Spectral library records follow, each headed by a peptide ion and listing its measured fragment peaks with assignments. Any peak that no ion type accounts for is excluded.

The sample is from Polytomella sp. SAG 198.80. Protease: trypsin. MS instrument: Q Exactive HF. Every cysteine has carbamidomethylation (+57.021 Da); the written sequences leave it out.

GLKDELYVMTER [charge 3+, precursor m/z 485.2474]
136.075 = 17 "imm(Y)"
175.118 = 13 "y1"
405.207 = 33 "y3"
536.246 = 100 "y4"
543.274 = 16 "b5"
635.315 = 76 "y5"
638.341 = 8 "b6-H2O"
656.358 = 37 "b6"
798.377 = 15 "y6"
819.417 = 15 "b7"
Match probability: 99%

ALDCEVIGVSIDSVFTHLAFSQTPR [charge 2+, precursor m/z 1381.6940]
389.148 = 3 "int LDC"
405.107 = 2 "int DCE"
501.276 = 2 "y4"
504.174 = 5 "int DCEV"
588.307 = 4 "y5"
589.224 = 8 "b5"
688.296 = 14 "b6"
735.376 = 5 "y6"
801.373 = 2 "b7"
806.416 = 15 "y7"
858.398 = 5 "b8"
903.464 = 2 "y16²⁺"
919.501 = 10 "y8"
957.469 = 2 "b9"
981.502 = 8 "y18²⁺"
1038.062 = 2 "y19²⁺"
1056.554 = 14 "y9"
1157.597 = 14 "b11"
1294.621 = 3 "b24²⁺"
1304.671 = 33 "y11"
1403.727 = 8 "y12"
1490.775 = 45 "y13"
1605.791 = 37 "b15"
1718.882 = 14 "y15"
1805.918 = 100 "y16"
1904.970 = 18 "y17"
1962.013 = 88 "y18"
2075.062 = 39 "y19"
Match probability: 99%